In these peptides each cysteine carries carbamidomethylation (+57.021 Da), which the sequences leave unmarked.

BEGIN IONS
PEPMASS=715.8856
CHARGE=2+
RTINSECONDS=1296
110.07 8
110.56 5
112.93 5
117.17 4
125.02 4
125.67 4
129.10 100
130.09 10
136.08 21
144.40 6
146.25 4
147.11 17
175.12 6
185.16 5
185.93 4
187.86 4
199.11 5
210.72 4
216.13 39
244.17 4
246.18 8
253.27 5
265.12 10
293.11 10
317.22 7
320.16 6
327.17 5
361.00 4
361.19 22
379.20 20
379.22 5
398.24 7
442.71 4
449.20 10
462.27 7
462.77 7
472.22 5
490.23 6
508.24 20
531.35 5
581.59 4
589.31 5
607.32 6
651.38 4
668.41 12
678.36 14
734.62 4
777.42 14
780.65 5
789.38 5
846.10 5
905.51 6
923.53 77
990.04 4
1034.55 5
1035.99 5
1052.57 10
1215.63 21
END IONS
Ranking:
1. SKYEPASHTLAVK, 0.99
Modified residues: none
Elemental formula: C64H103N17O20
Theoretical neutral mass: 1429.7565 Da
Error: +0.1 ppm
Matched intensity: 72%
Backbone bonds with an ion: 8 of 12
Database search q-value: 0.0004
Protein's organism: Sparus aurata
Neutral mass: 1429.757 Da
Residues the ladder does not order: S1-K2, P5-S7, T9-L10
Peaks accounted for: y1 147.11, y2 246.18, y3 317.22, y5 531.35, y6 668.41, y9 923.53, y9(2+) 462.27, y10 1052.57, y11 1215.63, b2 216.13, b3 379.20, b4 508.24, y1-H2O 129.10, y1-NH3 130.09, y6-NH3 651.38, y9-H2O 905.51, b2-NH3 199.11, b3-H2O 361.19, b4-H2O 490.23, internal YE-CO 265.12, internal YE 293.11, internal PASHTL 607.32, imm. H 110.07, imm. Y 136.08, y9(2+)+i 462.77

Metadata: Origin (species): Sparus aurata. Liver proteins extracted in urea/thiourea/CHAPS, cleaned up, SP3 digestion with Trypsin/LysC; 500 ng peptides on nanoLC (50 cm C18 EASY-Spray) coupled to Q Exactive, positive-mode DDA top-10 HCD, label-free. Sample conditions: material: liver; trial: hypoxia; time: 48 h. The digesting enzyme was trypsin. Run on Q Exactive.